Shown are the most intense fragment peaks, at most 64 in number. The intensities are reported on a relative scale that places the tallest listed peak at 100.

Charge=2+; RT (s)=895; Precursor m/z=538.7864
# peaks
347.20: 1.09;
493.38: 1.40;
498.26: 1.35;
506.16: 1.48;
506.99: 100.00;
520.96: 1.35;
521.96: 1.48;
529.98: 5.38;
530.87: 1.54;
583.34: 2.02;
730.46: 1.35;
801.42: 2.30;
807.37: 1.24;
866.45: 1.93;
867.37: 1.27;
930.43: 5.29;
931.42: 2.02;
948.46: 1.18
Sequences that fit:
* IRNAQM[+15.9949]AEK | strong
Precursor mass error: +12.8 ppm
Share of listed intensity explained: 14%
Bonds covered: 4 of 8
Measured neutral mass: 1075.558 Da
Residues whose order the peaks leave open: I1-Q5
Assigned peaks:
y3: 347.20
precursor-H2O^2: 529.98
b5: 583.34
b7: 801.42
b8: 930.43
b8 isotope: 931.42

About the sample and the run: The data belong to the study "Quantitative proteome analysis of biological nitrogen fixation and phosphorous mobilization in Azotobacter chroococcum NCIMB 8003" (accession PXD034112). The sample: organism: Azotobacter chroococcum; strain: NCIMB 8003; material: cells. The enzyme used for digestion was trypsin. Instrument: Orbitrap Fusion, CID. Fragment m/z values are accurate only to about 0.5.